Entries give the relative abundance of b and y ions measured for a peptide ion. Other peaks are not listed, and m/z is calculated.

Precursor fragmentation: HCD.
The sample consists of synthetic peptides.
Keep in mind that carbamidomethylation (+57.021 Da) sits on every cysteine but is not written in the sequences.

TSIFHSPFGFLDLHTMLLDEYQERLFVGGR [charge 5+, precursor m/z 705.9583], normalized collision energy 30
175.119:6 <y1>,189.087:39 <b2>,289.162:7 <y3>,337.169:5 <b6²⁺>
385.695:3 <b7²⁺>,388.230:4 <y4>,402.746:6 <y7²⁺>,459.229:2 <b8²⁺>
467.267:3 <y8²⁺>,531.296:11 <y9²⁺>,535.299:5 <y5>,586.298:9 <b5>
611.299:2 <b16³⁺>,612.828:31 <y10²⁺>,617.816:2 <b11²⁺>,648.383:4 <y6>
673.330:21 <b6>,677.349:69 <y11²⁺>,688.683:29 <y17³⁺>,726.377:18 <y18³⁺>
734.863:52 <y12²⁺>,764.720:9 <y19³⁺>,770.383:17 <b7>,791.405:38 <y13²⁺>
800.401:4 <b14²⁺>,802.414:27 <y20³⁺>,804.484:2 <y7>,847.947:37 <y14²⁺>
850.925:5 <b15²⁺>,851.437:16 <y21³⁺>,870.444:30 <y22³⁺>,913.467:53 <y15²⁺>
917.452:9 <b8>,919.467:16 <y23³⁺>,951.818:31 <y24³⁺>,963.991:100 <y16²⁺>
972.987:3 <b17²⁺>,974.473:12 <b9>,980.829:21 <y25³⁺>,1026.515:3 <y26³⁺>
1029.530:3 <b18²⁺>,1032.520:41 <y17²⁺>,1089.062:13 <y18²⁺>,1121.542:5 <b10>
1146.576:20 <y19²⁺>,1203.118:10 <y20²⁺>,1305.163:7 <y22²⁺>,1353.691:3 <y11>
1378.697:3 <y23²⁺>,1427.223:2 <y24²⁺>

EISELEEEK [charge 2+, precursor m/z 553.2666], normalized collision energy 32
147.113:16 <y1>,243.134:20 <b2>,276.155:17 <y2>,330.166:7 <b3>
405.198:17 <y3>,432.203:5 <y7²⁺>,459.209:6 <b4>,534.241:34 <y4>
647.325:67 <y5>,776.367:20 <y6>,863.399:100 <y7>

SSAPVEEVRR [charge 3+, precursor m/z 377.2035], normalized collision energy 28
175.071:9 <b2>,175.119:7 <y1>,215.648:4 <y3²⁺>,246.108:1 <b3>
280.169:2 <y4²⁺>,344.690:4 <y5²⁺>,394.225:12 <y6²⁺>,430.288:1 <y3>
442.751:100 <y7²⁺>,478.270:59 <y8²⁺>,521.786:25 <y9²⁺>,559.331:1 <y4>
688.374:3 <y5>,787.442:1 <y6>,884.495:1 <y7>

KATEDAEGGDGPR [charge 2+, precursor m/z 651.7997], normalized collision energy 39
175.119:21 <y1>,200.139:6 <b2>,272.172:5 <y2>,329.193:100 <y3>
558.263:25 <y6>,687.306:8 <y7>,758.343:30 <y8>,873.370:11 <y9>
1002.412:22 <y10>,1103.460:30 <y11>,1174.497:28 <y12>

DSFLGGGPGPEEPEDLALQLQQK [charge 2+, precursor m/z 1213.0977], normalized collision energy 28
147.113:2 <y1>,203.066:1 <b2>,275.171:15 <y2>,350.135:18 <b3>
403.230:20 <y3>,463.219:5 <b4>,516.314:43 <y4>,520.240:3 <b5>
577.262:3 <b6>,634.283:12 <b7>,644.373:35 <y5>,731.336:3 <b8>
757.457:28 <y6>,788.357:11 <b9>,819.423:8 <y14²⁺>,828.494:24 <y7>
847.933:2 <y15²⁺>,896.460:100 <y16²⁺>,924.971:38 <y17²⁺>,941.578:13 <y8>
953.481:13 <y18²⁺>,981.992:19 <y19²⁺>,1014.453:7 <b11>,1038.534:12 <y20²⁺>
1056.605:8 <y9>,1112.068:2 <y21²⁺>,1143.495:15 <b12>,1185.647:2 <y10>
1282.700:68 <y11>,1411.743:15 <y12>,1540.785:2 <y13>,1597.702:3 <b16>
1637.838:15 <y14>,1668.739:2 <b17>,1694.859:5 <y15>,1781.823:2 <b18>
1791.912:11 <y16>,1848.934:2 <y17>,1905.955:2 <y18>,1962.977:5 <y19>

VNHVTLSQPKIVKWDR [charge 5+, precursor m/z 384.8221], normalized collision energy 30
175.119:31 <y1>,176.092:1 <b3²⁺>,214.119:1 <b2>,238.616:4 <y3²⁺>
276.150:1 <b5²⁺>,290.146:19 <y2>,302.664:6 <y4²⁺>,347.878:18 <y8³⁺>
351.178:40 <b3>,376.208:1 <b7²⁺>,408.740:6 <y6²⁺>,419.575:6 <y10³⁺>
450.246:3 <b4>,457.270:5 <y11³⁺>,472.787:16 <y7²⁺>,476.225:66 <y3>
490.952:5 <y12³⁺>,521.314:100 <y8²⁺>,523.975:2 <y13³⁺>,551.294:5 <b5>
569.662:1 <y14³⁺>,585.343:2 <y9²⁺>,604.320:23 <y4>,609.354:2 <b11²⁺>
628.859:32 <y10²⁺>,664.378:1 <b6>,685.401:10 <y11²⁺>,703.389:21 <y5>
735.925:8 <y12²⁺>,816.473:20 <y6>,944.568:4 <y7>,1041.620:9 <y8>

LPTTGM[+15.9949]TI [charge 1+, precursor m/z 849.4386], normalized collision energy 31
211.144:37 <b2>,233.150:17 <y2>,312.192:23 <b3>,380.185:24 <y3>
413.239:37 <b4>,470.261:36 <b5>,538.254:30 <y5>,617.296:57 <b6>
639.302:20 <y6>,718.344:45 <b7>,736.355:100 <y7>

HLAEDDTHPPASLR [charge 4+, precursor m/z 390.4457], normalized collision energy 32
175.119:25 <y1>,226.119:9 <b4²⁺>,251.150:100 <b2>,272.166:6 <y5²⁺>
288.203:4 <y2>,320.692:14 <y6²⁺>,322.187:63 <b3>,375.235:18 <y3>
446.272:6 <y4>,451.230:23 <b4>,460.199:5 <b8²⁺>,497.259:6 <y9²⁺>
508.725:3 <b9²⁺>,543.325:23 <y5>,566.257:9 <b5>,640.378:63 <y6>

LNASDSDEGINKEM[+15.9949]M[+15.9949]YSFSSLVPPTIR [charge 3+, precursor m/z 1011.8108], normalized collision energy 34
175.119:12 <y1>,228.134:29 <b2>,243.655:2 <y4²⁺>,288.203:2 <y2>
292.182:5 <y5²⁺>,299.171:9 <b3>,486.303:8 <y4>,501.230:2 <b5>
583.356:100 <y5>,682.425:18 <y6>,795.509:9 <y7>,882.541:9 <y8>
969.573:18 <y9>,1116.641:8 <y10>,1203.673:9 <y11>,1366.737:3 <y12>

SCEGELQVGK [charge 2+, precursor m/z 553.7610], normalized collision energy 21
147.113:15 <y1>,204.134:41 <y2>,248.070:88 <b2>,303.203:20 <y3>
377.113:35 <b3>,431.261:11 <y4>,510.245:32 <y9²⁺>,544.345:17 <y5>
563.177:10 <b5>,673.388:12 <y6>,676.261:8 <b6>,730.409:64 <y7>
859.452:100 <y8>,903.388:16 <b8>

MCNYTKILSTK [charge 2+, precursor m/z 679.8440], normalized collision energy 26
147.113:24 <y1>,248.160:14 <y2>,292.078:53 <b2>,335.193:34 <y3>
406.121:18 <b3>,448.277:24 <y4>,534.308:16 <y9²⁺>,561.361:12 <y5>
569.185:6 <b4>,614.324:100 <y10²⁺>,689.456:18 <y6>,790.503:33 <y7>
911.411:7 <b7>,953.567:32 <y8>,1024.495:18 <b8>,1067.609:70 <y9>
1111.527:6 <b9>,1227.640:6 <y10>

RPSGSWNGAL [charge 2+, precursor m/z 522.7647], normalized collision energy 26
132.102:35 <y1>,203.139:12 <y2>,254.161:4 <b2>,260.160:5 <y3>
336.167:1 <b6²⁺>,374.203:1 <y4>,393.188:20 <b7²⁺>,398.215:1 <b4>
421.699:100 <b8²⁺>,457.217:40 <b9²⁺>,485.247:5 <b5>,671.326:12 <b6>
785.369:26 <b7>,842.390:65 <b8>,913.427:52 <b9>

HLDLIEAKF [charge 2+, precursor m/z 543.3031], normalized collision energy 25
166.086:62 <y1>,251.150:39 <b2>,294.181:27 <y2>,361.198:4 <b6²⁺>
365.218:31 <y3>,366.177:7 <b3>,418.232:4 <y7²⁺>,479.261:13 <b4>
494.261:7 <y4>,592.345:22 <b5>,607.345:7 <y5>,720.429:8 <y6>
721.388:58 <b6>,792.425:100 <b7>,835.456:41 <y7>,948.540:22 <y8>

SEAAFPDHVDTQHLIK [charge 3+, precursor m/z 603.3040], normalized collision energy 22
147.113:1 <y1>,217.082:43 <b2>,260.197:1 <y2>,288.119:16 <b3>
359.156:7 <b4>,370.227:1 <y6²⁺>,373.281:1 <y3>,428.185:1 <b8²⁺>
477.274:1 <y8²⁺>,506.225:3 <b5>,510.340:1 <y4>,545.804:2 <y9²⁺>
603.317:55 <y10²⁺>,638.398:1 <y5>,651.844:28 <y11²⁺>,718.304:1 <b7>
718.315:1 <b13²⁺>,725.378:30 <y12²⁺>,739.446:1 <y6>,760.896:31 <y13²⁺>
796.415:100 <y14²⁺>,831.400:1 <b15²⁺>,854.473:1 <y7>,860.936:1 <y15²⁺>
953.541:1 <y8>,1090.600:1 <y9>,1205.627:1 <y10>,1302.680:1 <y11>